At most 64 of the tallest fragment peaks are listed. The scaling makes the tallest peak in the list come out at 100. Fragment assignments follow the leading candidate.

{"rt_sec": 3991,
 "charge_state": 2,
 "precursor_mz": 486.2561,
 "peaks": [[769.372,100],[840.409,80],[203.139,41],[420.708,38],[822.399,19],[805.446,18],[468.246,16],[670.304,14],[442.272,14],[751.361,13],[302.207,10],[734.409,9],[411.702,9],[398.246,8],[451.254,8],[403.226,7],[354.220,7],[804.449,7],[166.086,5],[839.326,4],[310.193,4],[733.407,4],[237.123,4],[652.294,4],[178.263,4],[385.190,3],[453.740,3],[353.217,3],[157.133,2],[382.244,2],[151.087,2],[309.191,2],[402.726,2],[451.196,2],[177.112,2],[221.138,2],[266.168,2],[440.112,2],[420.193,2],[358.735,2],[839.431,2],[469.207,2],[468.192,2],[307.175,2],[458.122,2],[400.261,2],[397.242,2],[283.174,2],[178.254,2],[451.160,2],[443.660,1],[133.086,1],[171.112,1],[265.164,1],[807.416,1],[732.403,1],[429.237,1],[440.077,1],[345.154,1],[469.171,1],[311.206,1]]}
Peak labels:
203.139,y_2+
302.207,y_3+
670.304,b_6+
769.372,b_7+
840.409,b_8+
652.294,b_6-H2O+
751.361,b_7-H2O+
822.399,b_8-H2O+
171.112,int. VA
Peptide matches:
- EPDTNLVAL - highly likely, 90%
Chemical formula: C42H70N10O16; Theoretical neutral mass: 970.4971 Da; Mass error: +0.5 ppm; Protein match: Activator of 90 kDa heat shock protein ATPase homolog 1 (AHSA1, O95433); Protein positions: 127-135; Residues whose order the peaks leave open: E1-L6

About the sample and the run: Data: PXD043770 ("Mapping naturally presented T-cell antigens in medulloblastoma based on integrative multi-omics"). The sample material stems from Homo sapiens. Experimental condition: material: brain tumor tissue; clinical group: medulloblastoma; extract: HLA class I immunoprecipitation (W6/32). Protease digestion: not performed. How were the spectra acquired? On Orbitrap Fusion Lumos, using CID.